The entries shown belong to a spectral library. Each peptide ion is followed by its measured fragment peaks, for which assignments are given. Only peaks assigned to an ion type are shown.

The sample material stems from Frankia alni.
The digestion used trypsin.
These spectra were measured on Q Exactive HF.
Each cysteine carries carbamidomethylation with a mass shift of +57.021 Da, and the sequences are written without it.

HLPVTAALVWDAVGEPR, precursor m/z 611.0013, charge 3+
159.091  77 <imm(W)>; 175.119  19 <y1>; 185.165  4 <internal LV-CO>;
197.129  8 <internal PV>; 201.124  9 <internal VT>; 213.158  6 <internal LV>;
223.156  14 <a2>; 251.150  29 <b2>; 255.145  18 <y2-NH3>;
272.172  83 <y2>; 301.175  20 <b6-H2O^2+>; 302.114  18 <internal WD>;
310.182  10 <b6^2+>; 345.700  34 <b7^2+>; 369.214  7 <internal PVTA>;
373.151  10 <internal WDA>; 401.213  12 <y3>; 402.243  17 <b8^2+>;
440.252  15 <internal PVTAA>; 447.272  4 <b4>; 451.776  10 <b9^2+>;
456.714  8 <y8-NH3^2+>; 458.234  60 <y4>; 530.311  7 <b5-H2O>;
548.314  7 <b5>; 553.335  15 <internal PVTAAL>; 557.305  39 <y5>;
619.356  30 <b6>; 628.341  72 <y6>; 690.393  93 <b7>;
743.367  87 <y7>; 775.478  7 <a8>; 803.478  83 <b8>;
902.547  51 <b9>; 929.448  100 <y8>; 1028.519  20 <y9>
Chance of being right: 99%

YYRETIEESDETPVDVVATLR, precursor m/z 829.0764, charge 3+
175.119  8 <y1>; 197.129  9 <internal PV>; 199.106  2 <internal TP>;
231.097  4 <internal ET>; 243.134  2 <internal IE>; 245.076  4 <internal DE>;
312.155  12 <internal PVD>; 332.108  4 <internal ESD>; 346.122  3 <internal EES>;
389.248  3 <y3>; 411.223  3 <internal PVDV>; 460.287  11 <y4>;
478.231  2 <b7^2+>; 485.293  23 <y9^2+>; 535.811  4 <y10^2+>;
559.359  14 <y5>; 634.767  3 <b10-H2O^2+>; 643.778  4 <b10^2+>;
658.424  12 <y6>; 773.450  30 <y7>; 798.413  3 <a6>;
823.406  3 <precursor-NH3^3+>; 826.408  12 <b6>; 872.519  15 <y8>;
955.454  14 <b7>; 969.573  100 <y9>; 1070.615  8 <y10>;
1084.495  12 <b8>; 1171.528  9 <b9>; 1199.648  4 <y11>;
1286.560  19 <b10>; 1415.605  13 <b11>; 1498.632  7 <b12-H2O>;
1516.658  19 <b12>
Chance of being right: 99%

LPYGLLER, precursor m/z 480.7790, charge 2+
70.066  85 <imm(P)>; 84.045  4 <imm(E-H2O)>; 86.097  100 <imm(L/I)>;
102.055  7 <imm(E)>; 136.076  28 <imm(Y)>; 175.119  32 <y1>;
183.149  28 <a2>; 211.144  16 <b2>; 233.128  45 <internal PY-CO>;
261.125  15 <internal PY>; 304.161  4 <y2>; 318.146  6 <internal PYG>;
417.243  12 <y3>; 424.237  84 <y7^2+>; 530.329  4 <y4>;
587.352  76 <y5>; 750.413  71 <y6>; 847.471  18 <y7>
Chance of being right: 99%